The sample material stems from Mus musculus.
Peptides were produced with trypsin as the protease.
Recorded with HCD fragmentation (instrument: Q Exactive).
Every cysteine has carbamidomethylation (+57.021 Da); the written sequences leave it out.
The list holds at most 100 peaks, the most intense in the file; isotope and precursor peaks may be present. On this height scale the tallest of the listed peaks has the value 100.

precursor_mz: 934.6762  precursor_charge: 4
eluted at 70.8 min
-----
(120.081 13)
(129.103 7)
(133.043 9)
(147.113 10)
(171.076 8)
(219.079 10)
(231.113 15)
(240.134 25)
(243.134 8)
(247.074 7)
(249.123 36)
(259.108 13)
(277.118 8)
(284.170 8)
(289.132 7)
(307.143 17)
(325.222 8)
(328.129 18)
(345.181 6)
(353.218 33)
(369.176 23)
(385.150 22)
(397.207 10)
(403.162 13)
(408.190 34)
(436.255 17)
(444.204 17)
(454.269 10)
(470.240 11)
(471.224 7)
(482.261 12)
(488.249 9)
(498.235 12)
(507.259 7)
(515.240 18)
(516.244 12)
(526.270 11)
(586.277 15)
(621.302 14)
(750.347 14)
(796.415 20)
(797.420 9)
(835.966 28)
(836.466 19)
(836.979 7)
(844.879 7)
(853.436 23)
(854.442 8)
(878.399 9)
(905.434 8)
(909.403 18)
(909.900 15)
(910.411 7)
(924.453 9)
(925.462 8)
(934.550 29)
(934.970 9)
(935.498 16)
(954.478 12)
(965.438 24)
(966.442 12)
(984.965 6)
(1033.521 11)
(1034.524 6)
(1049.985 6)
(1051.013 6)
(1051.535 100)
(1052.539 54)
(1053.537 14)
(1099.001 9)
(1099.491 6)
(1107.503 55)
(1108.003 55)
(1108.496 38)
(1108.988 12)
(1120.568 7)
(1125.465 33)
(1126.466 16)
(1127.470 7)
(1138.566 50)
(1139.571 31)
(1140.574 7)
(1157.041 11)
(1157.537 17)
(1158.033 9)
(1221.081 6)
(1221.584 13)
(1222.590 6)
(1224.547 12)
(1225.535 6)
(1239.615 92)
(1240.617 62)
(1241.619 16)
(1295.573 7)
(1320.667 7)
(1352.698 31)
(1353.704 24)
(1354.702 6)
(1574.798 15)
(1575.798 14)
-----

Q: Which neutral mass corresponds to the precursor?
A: (m/z − 1.00728) × 4 = 3734.676 Da.

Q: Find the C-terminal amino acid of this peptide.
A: Lysine, symbol K.

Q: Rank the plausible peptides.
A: {"DMTNGSCKPVNTFVHEPLADVQAVCSQENVTCK": 0.99}

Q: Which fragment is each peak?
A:
| m/z | ion |
|---|---|
| 120.081 | imm(F) |
| 129.103 | y1-H2O |
| 133.043 | imm(C(cam)) |
| 147.113 | y1 |
| 219.079 | a2 |
| 247.074 | b2 |
| 289.132 | y2-H2O |
| 307.143 | y2 |
| 325.222 | KPV internal |
| 397.207 | PLAD internal |
| 408.190 | y3 |
| 471.224 | QENV internal |
| 507.259 | y4 |
| 621.302 | y5 |
| 750.347 | y6 |
| 844.879 | b15++ |
| 878.399 | y7 |
| 909.403 | b16++ |
| 909.900 | b16++ 13C |
| 965.438 | y8 |
| 966.442 | y8 13C |
| 1049.985 | b19++ |
| 1099.001 | b20-NH3++ |
| 1107.503 | b20++ |
| 1108.003 | b20++ 13C |
| 1108.496 | b20++ 13C2 |
| 1108.988 | b20++ 13C3 |
| 1125.465 | y9 |
| 1126.466 | y9 13C |
| 1127.470 | y9 13C2 |
| 1157.041 | b21++ |
| 1157.537 | b21++ 13C |
| 1158.033 | b21++ 13C2 |
| 1221.081 | b22++ |
| 1221.584 | b22++ 13C |
| 1224.547 | y10 |
| 1295.573 | y11 |

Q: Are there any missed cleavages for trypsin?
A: No missed sites.

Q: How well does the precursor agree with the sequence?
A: That is an error of -1.1 ppm, since the calculated m/z is 934.6772.

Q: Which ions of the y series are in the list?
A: y1, y2, y3, y4, y5, y6, y7, y8, y9, y10 and y11.